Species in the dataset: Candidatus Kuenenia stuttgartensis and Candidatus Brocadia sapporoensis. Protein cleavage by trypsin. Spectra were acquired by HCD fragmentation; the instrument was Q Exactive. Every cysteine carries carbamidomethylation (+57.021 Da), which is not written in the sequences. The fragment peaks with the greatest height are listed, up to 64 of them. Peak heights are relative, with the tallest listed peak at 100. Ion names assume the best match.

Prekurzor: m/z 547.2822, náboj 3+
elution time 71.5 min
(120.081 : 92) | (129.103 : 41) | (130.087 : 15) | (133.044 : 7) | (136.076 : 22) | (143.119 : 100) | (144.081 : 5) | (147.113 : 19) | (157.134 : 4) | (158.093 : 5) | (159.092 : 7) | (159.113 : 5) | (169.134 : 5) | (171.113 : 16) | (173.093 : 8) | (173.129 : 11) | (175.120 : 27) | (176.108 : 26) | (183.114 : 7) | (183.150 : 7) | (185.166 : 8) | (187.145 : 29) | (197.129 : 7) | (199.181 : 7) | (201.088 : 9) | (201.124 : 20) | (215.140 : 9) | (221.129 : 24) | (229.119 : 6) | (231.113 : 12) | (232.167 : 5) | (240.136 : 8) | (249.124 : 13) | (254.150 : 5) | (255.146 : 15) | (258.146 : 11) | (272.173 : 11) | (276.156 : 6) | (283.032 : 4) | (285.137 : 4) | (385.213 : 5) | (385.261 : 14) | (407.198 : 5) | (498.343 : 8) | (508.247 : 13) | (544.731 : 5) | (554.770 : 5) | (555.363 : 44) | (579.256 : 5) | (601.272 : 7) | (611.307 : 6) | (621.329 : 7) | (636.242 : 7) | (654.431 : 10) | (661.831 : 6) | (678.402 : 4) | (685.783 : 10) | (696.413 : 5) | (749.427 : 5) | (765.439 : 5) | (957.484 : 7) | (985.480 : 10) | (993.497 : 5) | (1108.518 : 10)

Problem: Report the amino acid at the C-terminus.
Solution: Lysine, symbol K.

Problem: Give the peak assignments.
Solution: 147.113 [y1 +K]; 276.156 [y2 +E]; 407.198 [y3 +M]; 508.247 [y4 +T]; 621.329 [y5 +I]; 749.427 [y6 +K]; 993.497 [y8 +DE]; 1108.518 [y9 +D]; 554.770 [y9^2]; 611.307 [y10^2 +L]; 661.831 [y11^2 +T]; 171.113 [b2 +GI]; 129.103 [y1-H2O]; 130.087 [y1-NH3]; 258.146 [y2-H2O]; 143.119 [a2]; 120.081 [F immonium]

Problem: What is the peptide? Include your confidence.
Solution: GIFTLDDEKITMEK
Chance of being right: 0.99
Looks chimeric with: DIRPITCEVGILPR [z=3] - 175.120 [y1]; 229.119 [b2]; 272.173 [y2]; 498.343 [y4]; 555.363 [y5]; 654.431 [y6]; 985.480 [b8]